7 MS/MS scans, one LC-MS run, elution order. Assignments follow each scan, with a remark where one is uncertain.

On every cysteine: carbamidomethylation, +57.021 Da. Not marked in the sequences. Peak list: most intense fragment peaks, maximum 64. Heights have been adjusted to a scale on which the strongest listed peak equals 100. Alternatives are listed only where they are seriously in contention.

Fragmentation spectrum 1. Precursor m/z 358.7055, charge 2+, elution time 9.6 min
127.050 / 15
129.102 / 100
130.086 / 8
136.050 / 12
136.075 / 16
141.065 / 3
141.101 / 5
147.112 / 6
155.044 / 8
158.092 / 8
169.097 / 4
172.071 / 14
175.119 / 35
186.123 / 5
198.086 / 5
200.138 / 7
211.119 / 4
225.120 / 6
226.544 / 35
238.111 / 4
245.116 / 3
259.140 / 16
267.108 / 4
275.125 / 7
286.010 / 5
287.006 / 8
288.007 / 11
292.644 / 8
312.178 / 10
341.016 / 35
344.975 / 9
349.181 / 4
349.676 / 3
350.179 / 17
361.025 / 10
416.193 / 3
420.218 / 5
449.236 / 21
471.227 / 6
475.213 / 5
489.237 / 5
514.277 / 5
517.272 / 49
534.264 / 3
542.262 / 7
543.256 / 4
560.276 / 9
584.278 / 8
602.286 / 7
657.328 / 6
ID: unidentified

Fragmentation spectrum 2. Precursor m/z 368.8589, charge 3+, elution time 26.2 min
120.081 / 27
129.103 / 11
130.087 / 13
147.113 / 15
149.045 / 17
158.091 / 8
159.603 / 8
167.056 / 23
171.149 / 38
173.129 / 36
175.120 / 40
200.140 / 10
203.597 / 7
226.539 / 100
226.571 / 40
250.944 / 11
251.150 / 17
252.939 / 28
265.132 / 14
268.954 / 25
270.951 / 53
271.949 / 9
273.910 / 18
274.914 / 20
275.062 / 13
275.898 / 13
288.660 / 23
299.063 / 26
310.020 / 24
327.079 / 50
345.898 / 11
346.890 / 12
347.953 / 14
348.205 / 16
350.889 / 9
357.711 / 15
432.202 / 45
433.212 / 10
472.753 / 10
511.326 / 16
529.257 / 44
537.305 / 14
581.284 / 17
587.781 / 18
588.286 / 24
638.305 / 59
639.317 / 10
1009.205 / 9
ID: PLHLDPPCR
Posterior probability: 65%
Annotated peaks: [(175.120, "y1"), (432.202, "y3"), (529.257, "y4"), (265.132, "y4++"), (348.205, "b3"), (288.660, "b5++"), (158.091, "y1-NH3")]

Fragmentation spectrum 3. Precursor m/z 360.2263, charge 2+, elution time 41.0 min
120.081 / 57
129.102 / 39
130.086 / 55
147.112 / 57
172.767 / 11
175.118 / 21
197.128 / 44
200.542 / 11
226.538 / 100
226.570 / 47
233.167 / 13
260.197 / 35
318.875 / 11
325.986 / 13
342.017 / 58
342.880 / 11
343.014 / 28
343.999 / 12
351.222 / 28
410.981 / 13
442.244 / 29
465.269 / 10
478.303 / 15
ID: none found

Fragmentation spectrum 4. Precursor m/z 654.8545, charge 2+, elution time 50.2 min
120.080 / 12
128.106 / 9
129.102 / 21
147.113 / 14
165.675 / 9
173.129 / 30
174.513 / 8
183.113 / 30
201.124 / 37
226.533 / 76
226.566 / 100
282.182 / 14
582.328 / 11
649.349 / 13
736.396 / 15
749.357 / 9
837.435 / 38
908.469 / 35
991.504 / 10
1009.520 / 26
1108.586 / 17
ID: no peptide assigned

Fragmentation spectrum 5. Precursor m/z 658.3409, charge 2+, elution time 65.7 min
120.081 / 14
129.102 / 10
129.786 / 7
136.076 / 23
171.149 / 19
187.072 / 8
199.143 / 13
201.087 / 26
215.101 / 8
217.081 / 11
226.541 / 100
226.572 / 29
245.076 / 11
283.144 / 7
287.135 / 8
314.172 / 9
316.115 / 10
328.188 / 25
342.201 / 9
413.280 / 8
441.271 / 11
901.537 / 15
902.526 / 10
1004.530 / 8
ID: VVEIISQAAADEA
Posterior probability: 80%
Annotated peaks: [(199.143, "b2"), (328.188, "b3"), (441.271, "b4"), (201.087, "y2-H2O"), (316.115, "y3-H2O"), (171.149, "a2"), (287.135, "int. SQA"), (342.201, "int. VEI")]

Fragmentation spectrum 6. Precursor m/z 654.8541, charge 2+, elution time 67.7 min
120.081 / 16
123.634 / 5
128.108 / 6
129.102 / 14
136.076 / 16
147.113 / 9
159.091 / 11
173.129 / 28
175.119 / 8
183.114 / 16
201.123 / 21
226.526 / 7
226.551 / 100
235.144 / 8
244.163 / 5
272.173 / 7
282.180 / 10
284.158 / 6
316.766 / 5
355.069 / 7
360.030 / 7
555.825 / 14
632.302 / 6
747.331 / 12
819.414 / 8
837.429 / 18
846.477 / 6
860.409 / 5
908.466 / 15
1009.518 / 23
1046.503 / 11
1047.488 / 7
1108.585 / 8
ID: unidentified

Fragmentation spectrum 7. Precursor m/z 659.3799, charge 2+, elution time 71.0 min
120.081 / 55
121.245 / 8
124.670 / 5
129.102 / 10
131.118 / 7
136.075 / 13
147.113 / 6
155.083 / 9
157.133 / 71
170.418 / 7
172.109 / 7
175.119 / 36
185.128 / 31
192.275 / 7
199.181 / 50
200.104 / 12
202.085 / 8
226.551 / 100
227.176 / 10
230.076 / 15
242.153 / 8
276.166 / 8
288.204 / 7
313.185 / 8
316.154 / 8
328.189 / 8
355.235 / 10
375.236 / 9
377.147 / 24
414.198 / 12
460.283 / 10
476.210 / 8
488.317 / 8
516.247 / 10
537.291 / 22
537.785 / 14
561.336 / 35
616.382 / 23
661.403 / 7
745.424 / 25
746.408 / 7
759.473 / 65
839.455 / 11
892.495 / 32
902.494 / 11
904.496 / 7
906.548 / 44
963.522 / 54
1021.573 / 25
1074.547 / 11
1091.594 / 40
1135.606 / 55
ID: no peptide assigned

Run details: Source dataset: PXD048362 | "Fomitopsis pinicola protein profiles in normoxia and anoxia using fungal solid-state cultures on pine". This one is from Fomitopsis pinicola. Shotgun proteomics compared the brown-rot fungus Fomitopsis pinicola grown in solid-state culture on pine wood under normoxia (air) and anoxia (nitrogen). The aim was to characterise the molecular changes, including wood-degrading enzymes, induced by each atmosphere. Proteins were subjected to digestion with trypsin. Analysis was carried out on Orbitrap Exploris 480.